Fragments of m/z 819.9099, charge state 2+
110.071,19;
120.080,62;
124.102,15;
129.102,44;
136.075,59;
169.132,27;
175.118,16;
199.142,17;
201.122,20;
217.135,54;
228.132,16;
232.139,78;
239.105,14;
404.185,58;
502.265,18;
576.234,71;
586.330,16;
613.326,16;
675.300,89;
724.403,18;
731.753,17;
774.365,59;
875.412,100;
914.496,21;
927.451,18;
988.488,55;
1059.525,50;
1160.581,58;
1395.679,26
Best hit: IMSFTALTVVGDGN(deam)GR, 98%
Modifications: deamidation on N14; Elemental formula: C70H115N19O24S; Calculated monoisotopic mass: 1637.8083 Da; Error: -1.9 ppm; Share of listed intensity explained: 69%; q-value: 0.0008; Species: Vibrio cholerae; Measured neutral mass: 1637.805 Da
Labelled peaks:
y1+	175.118
y2+	232.139
y4+	404.185
y6+	576.234
y7+	675.300
y8+	774.365
y9+	875.412
y10+	988.488
y11+	1059.525
y12+	1160.581
a2+	217.135
internal VV	199.142
internal TV	201.122
imm. F	120.080

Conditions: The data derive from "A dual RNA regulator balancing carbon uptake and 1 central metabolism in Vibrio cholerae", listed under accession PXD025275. The sample material stems from Vibrio cholerae O1 biovar El Tor str. N16961. The sample: material: cell lysate immunoprecipitate; genotype: wild type with empty vector control; treatment: anti-FLAG pull-down; medium: LB; time: mid-log phase. Enzyme: trypsin. Peptides were fragmented with HCD and the spectra were recorded on Q Exactive Plus.